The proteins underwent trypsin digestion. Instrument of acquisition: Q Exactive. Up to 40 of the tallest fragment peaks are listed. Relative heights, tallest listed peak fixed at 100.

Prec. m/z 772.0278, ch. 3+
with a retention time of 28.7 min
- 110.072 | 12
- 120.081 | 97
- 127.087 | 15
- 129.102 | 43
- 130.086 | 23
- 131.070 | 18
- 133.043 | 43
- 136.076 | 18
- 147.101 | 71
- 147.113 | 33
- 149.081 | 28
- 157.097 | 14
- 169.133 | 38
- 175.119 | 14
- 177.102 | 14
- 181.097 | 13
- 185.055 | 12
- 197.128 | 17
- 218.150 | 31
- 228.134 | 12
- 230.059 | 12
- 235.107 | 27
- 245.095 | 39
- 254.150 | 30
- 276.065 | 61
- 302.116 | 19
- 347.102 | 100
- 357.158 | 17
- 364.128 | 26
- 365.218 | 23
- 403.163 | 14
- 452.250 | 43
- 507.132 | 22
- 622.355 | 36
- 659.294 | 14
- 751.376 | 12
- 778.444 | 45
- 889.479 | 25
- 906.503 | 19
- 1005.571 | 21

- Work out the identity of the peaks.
  imm(F) at 120.081, y1-H2O at 129.102, y1-NH3 at 130.086, a1 at 133.043, y1 at 147.113, int. VG at 157.097, int. PV-CO at 169.133, int. PV at 197.128, y2 at 218.150, int. VQ at 228.134, int. SF at 235.107, int. PM[+15.9949] at 245.095, int. PVG at 254.150, b2 at 276.065, int. GPM[+15.9949] at 302.116, b3 at 347.102, int. C[+57.0215]PV at 357.158, y3 at 365.218, int. TGPM[+15.9949] at 403.163, y4 at 452.250, b4 at 507.132, y6 at 622.355, y8 at 778.444, y9-NH3 at 889.479, y9 at 906.503, y10 at 1005.571

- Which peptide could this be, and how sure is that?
  1. C[+57.0215]DAC[+57.0215]PVGFTGPM[+15.9949]VQGVGISFAK [99%]

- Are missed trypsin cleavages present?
  Zero.

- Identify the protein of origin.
  Thrombospondin-4 (THBS4, P35443), residues 350 to 371.

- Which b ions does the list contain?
  b2, b3 and b4.

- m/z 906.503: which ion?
  Identity of m/z 906.503: y9 - the last 9 residues (QGVGISFAK), charge 1+.